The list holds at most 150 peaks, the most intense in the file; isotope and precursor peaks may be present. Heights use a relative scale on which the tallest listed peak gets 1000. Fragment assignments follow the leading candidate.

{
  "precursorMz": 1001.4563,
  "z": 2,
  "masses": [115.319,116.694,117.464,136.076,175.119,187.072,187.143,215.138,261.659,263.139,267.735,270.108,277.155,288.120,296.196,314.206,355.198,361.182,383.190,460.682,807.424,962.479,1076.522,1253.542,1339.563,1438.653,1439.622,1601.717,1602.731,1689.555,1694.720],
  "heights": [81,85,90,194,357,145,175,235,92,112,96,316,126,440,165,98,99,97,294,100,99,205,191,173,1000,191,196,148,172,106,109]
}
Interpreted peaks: y1 +R (175.119), y3 +AD (361.182), y12 (1339.563), y13 +V (1438.653), y14 +Y (1601.717), b2 +GE (187.072), b3 +T (288.120), b12 (1253.542), b3-H2O (270.108), b4-H2O (383.190), int. TI-CO (187.143), int. TI (215.138), int. YV (263.139), int. IY (277.155), immonium Y (136.076), y14+i (1602.731)
Peptide matches:
1. GETIYVSGDDESFQIADR, 90%
Chemical formula: C85H128N22O34
Calculated monoisotopic mass: 2000.8963 Da
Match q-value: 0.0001
Organism: Bacillus subtilis
Neutral mass: 2000.898 Da

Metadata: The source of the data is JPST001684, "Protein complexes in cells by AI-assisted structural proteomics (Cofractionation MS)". Species sampled: Bacillus subtilis subsp. subtilis str. 168. Sample conditions: strain: 168. The peptides come from proteins digested with trypsin. Note that the instrument was Q Exactive.